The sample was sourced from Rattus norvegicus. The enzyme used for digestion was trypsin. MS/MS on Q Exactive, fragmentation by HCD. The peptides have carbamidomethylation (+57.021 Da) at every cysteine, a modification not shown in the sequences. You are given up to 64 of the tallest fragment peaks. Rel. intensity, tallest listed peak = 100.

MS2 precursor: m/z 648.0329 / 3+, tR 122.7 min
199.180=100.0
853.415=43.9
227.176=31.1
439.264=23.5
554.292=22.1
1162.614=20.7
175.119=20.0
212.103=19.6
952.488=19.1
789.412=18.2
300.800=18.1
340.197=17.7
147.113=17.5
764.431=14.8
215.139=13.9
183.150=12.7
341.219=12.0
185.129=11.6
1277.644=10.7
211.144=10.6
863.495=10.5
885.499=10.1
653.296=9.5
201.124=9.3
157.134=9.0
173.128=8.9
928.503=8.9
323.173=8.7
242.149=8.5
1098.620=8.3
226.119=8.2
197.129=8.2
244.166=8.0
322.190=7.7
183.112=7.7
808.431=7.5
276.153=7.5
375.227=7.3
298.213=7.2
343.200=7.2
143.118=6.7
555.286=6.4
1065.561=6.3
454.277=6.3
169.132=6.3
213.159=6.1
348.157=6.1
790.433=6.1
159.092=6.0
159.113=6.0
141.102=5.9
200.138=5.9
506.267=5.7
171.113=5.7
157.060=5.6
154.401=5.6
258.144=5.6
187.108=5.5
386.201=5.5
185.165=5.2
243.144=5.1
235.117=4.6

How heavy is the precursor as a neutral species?
Take the m/z, subtract 1.00728, multiply what remains by 3, and you get 1941.077 Da.

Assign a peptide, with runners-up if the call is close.
1. ILPNKVDPLVSLM(+15.99)MVEK, 90%
2. ILPNKVDPLVSLMM(+15.99)VEK, 10%
Localization is not certain.

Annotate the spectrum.
y1 = 147.113 | int. VS-CO = 159.113 | int. SL-CO = 173.128 | int. SL-H2O = 183.112 | int. LP-CO = 183.150 | int. LV-CO = 185.165 | int. VS = 187.108 | a2 = 199.180 | int. SL = 201.124 | int. LP = 211.144 | int. PN = 212.103 | int. LV = 213.159 | b2 = 227.176 | int. NK = 243.144 | y2-H2O = 258.144 | y2 = 276.153 | int. PNK = 340.197 | int. SLM(+15.99) = 348.157 | y3 = 375.227 | b8^2 = 439.264 | y4 = 506.267 | int. PNKVD = 554.292 | y5 = 653.296 | y7-CH4SO = 789.412 | y7 = 853.415 | y8 = 952.488 | y9 = 1065.561 | y10-CH4SO = 1098.620 | y10 = 1162.614 | y11 = 1277.644

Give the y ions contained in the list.
y1, y2, y3, y4, y5, y7, y8, y9, y10 and y11.

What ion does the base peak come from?
m/z 199.180, ion a2, the first 2 residues (IL), charge 1+, minus CO.

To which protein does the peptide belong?
26S proteasome regulatory subunit 8 (Psmc5, P62198), residues 126 to 142.

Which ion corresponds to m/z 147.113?
The ion y1 gives the peak at m/z 147.113; it corresponds to the last residue (K), charge 1+.